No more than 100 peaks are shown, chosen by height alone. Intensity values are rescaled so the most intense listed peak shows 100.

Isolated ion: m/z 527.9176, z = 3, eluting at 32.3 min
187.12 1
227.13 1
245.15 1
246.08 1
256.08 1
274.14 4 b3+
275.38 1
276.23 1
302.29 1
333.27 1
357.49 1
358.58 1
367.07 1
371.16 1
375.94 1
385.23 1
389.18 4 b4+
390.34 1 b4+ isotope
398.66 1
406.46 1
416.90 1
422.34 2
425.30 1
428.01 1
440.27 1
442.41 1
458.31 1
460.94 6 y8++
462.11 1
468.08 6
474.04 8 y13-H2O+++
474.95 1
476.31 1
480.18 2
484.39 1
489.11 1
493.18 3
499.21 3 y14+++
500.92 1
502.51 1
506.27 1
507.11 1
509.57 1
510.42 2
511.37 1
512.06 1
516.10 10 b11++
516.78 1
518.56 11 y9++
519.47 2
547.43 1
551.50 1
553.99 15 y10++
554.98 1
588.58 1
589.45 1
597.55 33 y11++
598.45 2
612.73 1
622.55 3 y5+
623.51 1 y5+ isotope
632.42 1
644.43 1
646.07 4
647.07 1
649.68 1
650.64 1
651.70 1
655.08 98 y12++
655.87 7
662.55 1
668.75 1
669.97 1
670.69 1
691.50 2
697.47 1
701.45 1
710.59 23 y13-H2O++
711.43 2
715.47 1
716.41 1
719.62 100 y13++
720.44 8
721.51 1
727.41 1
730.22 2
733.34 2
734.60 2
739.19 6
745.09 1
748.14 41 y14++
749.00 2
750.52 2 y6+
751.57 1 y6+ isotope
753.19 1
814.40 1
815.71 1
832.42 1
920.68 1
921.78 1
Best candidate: SGEDSADAVQAEFKK
Conf.: very strong, 99%
Modifications: none
Error: -0.5 ppm
Backbone bonds with an ion: 10 of 14
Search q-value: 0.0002
Neutral mass: 1580.731 Da
Order not fixed by the main ion series: A8-V9, E12-K15

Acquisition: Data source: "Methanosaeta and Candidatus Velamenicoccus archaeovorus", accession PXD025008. Proteolytic enzyme: trypsin. The instrument in this experiment was LTQ Orbitrap Velos; ions were fragmented by CID. Expect fragment mass errors of up to 0.5 m/z.